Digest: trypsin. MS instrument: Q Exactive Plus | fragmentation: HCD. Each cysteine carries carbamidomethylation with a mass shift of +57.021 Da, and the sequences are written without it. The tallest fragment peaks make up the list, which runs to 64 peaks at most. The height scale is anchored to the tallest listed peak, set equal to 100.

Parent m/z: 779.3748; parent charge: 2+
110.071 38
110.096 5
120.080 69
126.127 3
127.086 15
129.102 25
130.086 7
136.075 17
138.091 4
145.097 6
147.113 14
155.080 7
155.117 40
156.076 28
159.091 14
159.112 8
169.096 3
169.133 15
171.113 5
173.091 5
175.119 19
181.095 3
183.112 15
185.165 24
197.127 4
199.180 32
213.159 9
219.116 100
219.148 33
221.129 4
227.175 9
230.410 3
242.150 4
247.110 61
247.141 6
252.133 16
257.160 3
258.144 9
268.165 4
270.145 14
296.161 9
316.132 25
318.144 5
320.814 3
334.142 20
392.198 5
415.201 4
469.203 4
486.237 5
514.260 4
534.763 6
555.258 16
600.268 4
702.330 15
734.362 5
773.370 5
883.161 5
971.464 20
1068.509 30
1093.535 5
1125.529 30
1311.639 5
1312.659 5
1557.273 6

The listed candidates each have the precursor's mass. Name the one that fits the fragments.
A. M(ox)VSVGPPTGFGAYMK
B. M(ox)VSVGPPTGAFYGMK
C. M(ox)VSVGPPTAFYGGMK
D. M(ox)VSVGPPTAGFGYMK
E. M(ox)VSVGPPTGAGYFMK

C
Matching b and y ions: 10 for A, 10 for B, 13 for C, 11 for D and 10 for E.

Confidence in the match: confident, 99%
Ion assignments: y1+ +K at 147.113 | y4+ +GGM at 392.198 | y5+ +Y at 555.258 | y6+ +F at 702.330 | y7+ +A at 773.370 | y9+ +PT at 971.464 | y9++ at 486.237 | y10+ +P at 1068.509 | y10++ at 534.763 | y11+ +G at 1125.529 | y13+ +SV at 1311.639 | b2+ +M(ox)V at 247.110 | b3+ +S at 334.142 | y1-H2O+ at 129.102 | y1-NH3+ at 130.086 | y3-NH3+ at 318.144 | b2-CH4SO+ at 183.112 | b3-CH4SO+ at 270.145 | b3-H2O+ at 316.132 | b4-H2O+ at 415.201 | a2+ at 219.116 | GP-CO internal at 127.086 | TA-CO internal at 145.097 | GP internal at 155.080 | TA internal at 173.091 | GPP internal at 252.133 | PPT internal at 296.161 | immonium F at 120.080 | immonium Y at 136.075